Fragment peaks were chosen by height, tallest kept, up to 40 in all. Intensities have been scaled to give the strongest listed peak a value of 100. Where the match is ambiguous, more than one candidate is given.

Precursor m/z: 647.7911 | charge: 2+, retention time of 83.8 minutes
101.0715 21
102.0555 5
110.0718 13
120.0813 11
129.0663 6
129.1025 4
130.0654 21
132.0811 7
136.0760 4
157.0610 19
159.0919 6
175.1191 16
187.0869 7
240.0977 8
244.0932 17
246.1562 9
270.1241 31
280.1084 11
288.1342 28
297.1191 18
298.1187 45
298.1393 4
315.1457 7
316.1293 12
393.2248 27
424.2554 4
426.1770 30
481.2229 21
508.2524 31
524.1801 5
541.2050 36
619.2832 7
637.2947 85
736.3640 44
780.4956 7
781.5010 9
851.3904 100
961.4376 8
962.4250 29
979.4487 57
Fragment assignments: 101.07 is immonium Q, 102.06 is a1, 120.08 is immonium F, 159.09 is immonium W, 175.12 is y1, 244.09 is internal QD, 246.16 is y2, 288.13 is a2, 298.12 is b2-18, 315.15 is internal WQ, 316.13 is b2, 393.22 is y3, 426.18 is b3-18, 481.22 is y8-18^2+, 508.25 is y4, 541.21 is b4-18, 619.28 is y5-18, 637.29 is y5, 736.36 is y6, 851.39 is y7, 961.44 is y8-18, 962.43 is y8-17, 979.45 is y8
Plausible peptides: {"EWQDVEDFAR": "very high"}
Formula: C57H79N15O20 | Monoisotopic mass: 1293.5626 Da | Precursor error: +3.9 ppm | Species: Homo sapiens | Neutral mass: 1293.568 Da | Residues the ladder does not order: E1-W2

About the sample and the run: The sample was prepared from Homo sapiens. Conditions of this sample: strain: U2OS; material: cells; method: Q Exactive HF. Digestion was done with trypsin. Fragmentation method: HCD.